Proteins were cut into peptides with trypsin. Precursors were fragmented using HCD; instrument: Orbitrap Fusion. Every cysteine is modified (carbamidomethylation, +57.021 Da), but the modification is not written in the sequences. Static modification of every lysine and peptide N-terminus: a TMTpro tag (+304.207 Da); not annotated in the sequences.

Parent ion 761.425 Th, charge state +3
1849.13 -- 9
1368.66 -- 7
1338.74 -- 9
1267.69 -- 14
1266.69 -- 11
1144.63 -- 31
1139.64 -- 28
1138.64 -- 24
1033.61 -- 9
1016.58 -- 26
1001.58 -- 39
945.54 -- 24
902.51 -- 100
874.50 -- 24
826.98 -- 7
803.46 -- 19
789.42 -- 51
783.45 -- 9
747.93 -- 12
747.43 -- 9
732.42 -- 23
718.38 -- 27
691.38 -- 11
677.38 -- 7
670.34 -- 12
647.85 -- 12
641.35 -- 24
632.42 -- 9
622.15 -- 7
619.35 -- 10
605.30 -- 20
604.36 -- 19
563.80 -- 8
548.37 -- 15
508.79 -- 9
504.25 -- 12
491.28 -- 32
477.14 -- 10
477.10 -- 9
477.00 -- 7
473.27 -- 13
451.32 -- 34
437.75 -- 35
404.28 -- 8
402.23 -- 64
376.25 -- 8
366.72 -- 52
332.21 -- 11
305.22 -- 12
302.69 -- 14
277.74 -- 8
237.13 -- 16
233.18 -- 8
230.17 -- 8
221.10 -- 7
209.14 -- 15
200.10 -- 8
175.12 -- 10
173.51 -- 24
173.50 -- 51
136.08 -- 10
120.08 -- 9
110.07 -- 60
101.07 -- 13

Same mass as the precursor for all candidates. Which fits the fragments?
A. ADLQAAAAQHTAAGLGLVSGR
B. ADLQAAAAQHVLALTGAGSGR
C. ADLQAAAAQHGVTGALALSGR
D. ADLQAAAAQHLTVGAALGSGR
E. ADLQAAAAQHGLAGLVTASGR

ADLQAAAAQHVLALTGAGSGR, choice B.

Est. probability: 0.99
Peak assignments: 101.07: immonium Q; 110.07: immonium H; 175.12: y1; 200.10: internal QA; 209.14: internal HV-CO; 237.13: internal HV; 305.22: tag ion; 376.25: b1; 473.27: b2-H2O; 491.28: b2; 504.25: y6; 604.36: b3; 605.30: y7; 641.35: b10(2+); 718.38: y8; 732.42: b4; 747.43: b12(2+); 789.42: y9; 803.46: b5; 874.50: b6; 902.51: y10; 945.54: b7; 1001.58: y11; 1016.58: b8; 1138.64: y12; 1139.64: y12 13C; 1144.63: b9; 1266.69: y13; 1267.69: y13 13C